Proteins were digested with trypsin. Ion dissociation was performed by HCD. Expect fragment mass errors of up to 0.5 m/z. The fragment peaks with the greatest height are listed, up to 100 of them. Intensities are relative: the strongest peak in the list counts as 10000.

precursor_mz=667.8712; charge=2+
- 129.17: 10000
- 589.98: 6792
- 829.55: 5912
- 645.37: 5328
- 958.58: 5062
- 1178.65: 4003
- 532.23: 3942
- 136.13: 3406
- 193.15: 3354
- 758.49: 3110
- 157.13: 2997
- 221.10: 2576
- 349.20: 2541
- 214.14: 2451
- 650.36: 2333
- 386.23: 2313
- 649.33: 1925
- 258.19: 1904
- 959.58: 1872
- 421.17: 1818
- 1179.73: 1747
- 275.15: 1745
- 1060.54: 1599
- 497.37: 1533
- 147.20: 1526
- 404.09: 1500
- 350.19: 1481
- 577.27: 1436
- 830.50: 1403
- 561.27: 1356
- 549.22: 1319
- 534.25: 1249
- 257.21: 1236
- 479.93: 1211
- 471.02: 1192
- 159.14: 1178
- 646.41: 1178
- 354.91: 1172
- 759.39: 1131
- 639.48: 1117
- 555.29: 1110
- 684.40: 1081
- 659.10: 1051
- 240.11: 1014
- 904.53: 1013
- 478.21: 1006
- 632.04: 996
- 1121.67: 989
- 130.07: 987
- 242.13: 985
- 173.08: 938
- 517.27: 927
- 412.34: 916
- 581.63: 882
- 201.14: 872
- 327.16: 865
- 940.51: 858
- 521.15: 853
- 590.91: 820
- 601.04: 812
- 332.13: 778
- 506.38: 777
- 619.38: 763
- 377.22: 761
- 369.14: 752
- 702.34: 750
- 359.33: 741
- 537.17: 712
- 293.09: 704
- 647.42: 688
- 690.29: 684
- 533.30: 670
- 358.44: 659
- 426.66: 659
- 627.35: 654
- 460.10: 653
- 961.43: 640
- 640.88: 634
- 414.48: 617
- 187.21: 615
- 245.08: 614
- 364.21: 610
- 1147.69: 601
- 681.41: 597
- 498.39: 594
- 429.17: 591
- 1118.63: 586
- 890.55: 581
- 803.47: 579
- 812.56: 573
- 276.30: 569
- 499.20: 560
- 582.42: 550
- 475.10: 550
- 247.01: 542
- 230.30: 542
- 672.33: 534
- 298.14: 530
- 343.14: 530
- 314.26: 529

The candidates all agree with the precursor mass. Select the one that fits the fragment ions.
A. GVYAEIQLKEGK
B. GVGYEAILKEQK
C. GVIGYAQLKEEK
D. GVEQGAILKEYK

B

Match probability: 99%
Marked peaks: [(129.17, "a2 or y1-H2O"), (136.13, "imm. Y"), (147.20, "y1"), (157.13, "b2"), (214.14, "b3"), (257.21, "y2-H2O"), (258.19, "y2-NH3"), (275.15, "y2"), (349.20, "a4"), (377.22, "b4"), (386.23, "y3-H2O"), (404.09, "y3"), (478.21, "a5"), (479.93, "y8 2+"), (506.38, "b5"), (532.23, "y4"), (533.30, "y4 iso1"), (549.22, "a6"), (577.27, "b6"), (589.98, "y10 2+"), (627.35, "y5-H2O"), (639.48, "y11 2+"), (645.37, "y5"), (646.41, "y5 iso1"), (659.10, "p-H2O 2+"), (672.33, "b7-H2O"), (690.29, "b7"), (758.49, "y6"), (759.39, "y6 iso1"), (803.47, "b8"), (812.56, "y7-NH3"), (829.55, "y7"), (830.50, "y7 iso1"), (940.51, "y8-H2O"), (958.58, "y8"), (959.58, "y8 iso1"), (1060.54, "b10"), (1121.67, "y9"), (1178.65, "y10"), (1179.73, "y10 iso1")]